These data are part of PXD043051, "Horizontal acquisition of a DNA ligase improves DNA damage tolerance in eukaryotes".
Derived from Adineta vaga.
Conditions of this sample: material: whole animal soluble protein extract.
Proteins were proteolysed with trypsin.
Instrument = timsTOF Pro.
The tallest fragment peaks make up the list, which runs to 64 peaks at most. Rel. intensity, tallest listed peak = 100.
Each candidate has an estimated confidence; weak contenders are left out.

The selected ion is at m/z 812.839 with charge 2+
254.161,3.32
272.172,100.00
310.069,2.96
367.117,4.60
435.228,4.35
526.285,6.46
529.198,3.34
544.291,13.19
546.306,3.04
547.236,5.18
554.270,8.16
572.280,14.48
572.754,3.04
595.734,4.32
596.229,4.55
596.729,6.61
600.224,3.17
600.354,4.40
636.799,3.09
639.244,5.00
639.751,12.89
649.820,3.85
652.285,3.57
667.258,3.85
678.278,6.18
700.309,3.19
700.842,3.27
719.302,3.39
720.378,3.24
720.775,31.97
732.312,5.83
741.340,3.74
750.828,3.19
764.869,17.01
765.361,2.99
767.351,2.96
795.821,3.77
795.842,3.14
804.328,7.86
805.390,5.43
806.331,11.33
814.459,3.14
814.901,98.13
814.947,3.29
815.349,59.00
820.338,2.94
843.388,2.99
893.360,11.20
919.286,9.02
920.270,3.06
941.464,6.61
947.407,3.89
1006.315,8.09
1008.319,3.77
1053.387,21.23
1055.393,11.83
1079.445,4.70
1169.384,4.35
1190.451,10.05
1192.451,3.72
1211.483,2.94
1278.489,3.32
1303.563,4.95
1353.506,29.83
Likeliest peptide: AIYSHC[Carbamidomethyl]SQMC[Carbamidomethyl]DPR - 0.99
Modified residues: carbamidomethylation on C6 and carbamidomethylation on C10; Calculated mass: 1623.6592 Da; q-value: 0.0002; Residues whose order the peaks leave open: A1-I2, C10-D11, P12-R13
Explained peaks:
y2-H2O: 254.161
y2: 272.172
b4: 435.228
a5: 544.291
y4: 547.236
b5-H2O: 554.270
b5: 572.280
y9(2+): 595.734
y10(2+): 639.244
y5: 678.278
y11(2+): 720.775
b6: 732.312
precursor-NH3(2+): 804.328
y6: 806.331
y7: 893.360
b8: 947.407
y8: 1053.387
y9: 1190.451
b11: 1353.506